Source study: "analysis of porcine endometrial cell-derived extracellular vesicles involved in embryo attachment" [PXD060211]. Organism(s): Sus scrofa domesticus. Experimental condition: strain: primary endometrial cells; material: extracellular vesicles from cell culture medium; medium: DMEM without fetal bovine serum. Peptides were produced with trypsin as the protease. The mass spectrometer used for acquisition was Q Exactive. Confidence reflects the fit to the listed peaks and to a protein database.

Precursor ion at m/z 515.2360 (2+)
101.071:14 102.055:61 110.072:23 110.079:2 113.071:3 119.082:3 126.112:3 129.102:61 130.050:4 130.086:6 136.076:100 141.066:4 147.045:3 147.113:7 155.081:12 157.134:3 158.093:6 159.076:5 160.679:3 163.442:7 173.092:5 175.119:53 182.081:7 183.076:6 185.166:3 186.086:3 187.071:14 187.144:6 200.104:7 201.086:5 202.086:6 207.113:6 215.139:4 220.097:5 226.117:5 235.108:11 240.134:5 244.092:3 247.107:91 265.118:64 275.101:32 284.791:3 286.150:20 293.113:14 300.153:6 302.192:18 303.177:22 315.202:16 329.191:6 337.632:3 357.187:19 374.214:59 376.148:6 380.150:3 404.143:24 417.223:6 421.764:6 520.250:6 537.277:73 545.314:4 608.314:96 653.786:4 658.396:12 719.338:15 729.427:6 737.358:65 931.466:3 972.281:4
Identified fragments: 175.12 (y1), 303.18 (y2), 374.21 (y3), 537.28 (y4), 608.31 (y5), 737.36 (y6), 293.11 (b2), 158.09 (y1-NH3), 286.15 (y2-NH3), 357.19 (y3-NH3), 520.25 (y4-NH3), 275.10 (b2-H2O), 404.14 (b3-H2O), 102.06 (a1), 265.12 (a2), 173.09 (internal-EA-CO), 183.08 (internal-EA-H2O), 200.10 (internal-AQ), 201.09 (internal-EA), 207.11 (internal-AY-CO), 235.11 (internal-AY), 101.07 (imm(Q)), 136.08 (imm(Y))
Best hit: EYEAYAQR
ID confidence: 99%
Mods: none
Elemental formula: C45H64N12O16
Calculated monoisotopic mass: 1028.4563 Da
Intensity explained: 64%
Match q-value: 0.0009
Precursor neutral mass: 1028.457 Da